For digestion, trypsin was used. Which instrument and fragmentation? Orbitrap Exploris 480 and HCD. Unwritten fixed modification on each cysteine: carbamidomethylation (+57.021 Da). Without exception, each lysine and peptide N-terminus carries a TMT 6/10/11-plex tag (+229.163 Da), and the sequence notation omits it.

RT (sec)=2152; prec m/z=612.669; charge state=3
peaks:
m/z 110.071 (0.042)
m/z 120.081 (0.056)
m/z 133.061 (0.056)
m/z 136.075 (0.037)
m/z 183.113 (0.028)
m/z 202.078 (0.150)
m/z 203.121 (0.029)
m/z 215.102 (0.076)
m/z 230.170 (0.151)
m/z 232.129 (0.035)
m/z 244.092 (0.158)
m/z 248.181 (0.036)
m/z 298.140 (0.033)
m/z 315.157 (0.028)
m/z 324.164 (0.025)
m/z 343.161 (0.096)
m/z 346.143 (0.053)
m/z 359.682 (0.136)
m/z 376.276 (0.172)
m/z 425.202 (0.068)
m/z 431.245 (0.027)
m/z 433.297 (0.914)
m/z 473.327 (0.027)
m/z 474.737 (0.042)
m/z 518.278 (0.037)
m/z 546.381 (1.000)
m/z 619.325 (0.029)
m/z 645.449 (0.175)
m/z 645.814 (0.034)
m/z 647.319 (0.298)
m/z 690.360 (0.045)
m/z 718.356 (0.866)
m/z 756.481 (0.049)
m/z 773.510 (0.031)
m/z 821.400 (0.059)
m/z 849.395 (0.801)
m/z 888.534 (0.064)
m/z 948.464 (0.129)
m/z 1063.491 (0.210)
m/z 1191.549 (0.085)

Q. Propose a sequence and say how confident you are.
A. NSSEAMVDQVLGK (prob. 99%)

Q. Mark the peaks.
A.
int. VD	215.10
cleaved tag	230.17
int. DQ	244.09
int. VDQ	343.16
int. MVD	346.14
y1	376.28
b2	431.25
y2	433.30
b3	518.28
y3	546.38
a4	619.33
y4	645.45
b4	647.32
a5	690.36
b5	718.36
y5-NH3	756.48
y5	773.51
a6	821.40
b6	849.40
y6	888.53
b7	948.46
b8	1063.49
b9	1191.55

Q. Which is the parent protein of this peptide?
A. Ribosome maturation factor RimM (rimM, A0A1Z3W3Z3, Chryseobacterium indologenes), residues 70 to 82.

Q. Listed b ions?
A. b2, b3, b4, b5, b6, b7, b8 and b9.

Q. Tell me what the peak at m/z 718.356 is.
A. m/z 718.356 = b5; the first 5 residues (NSSEA), charge 1+.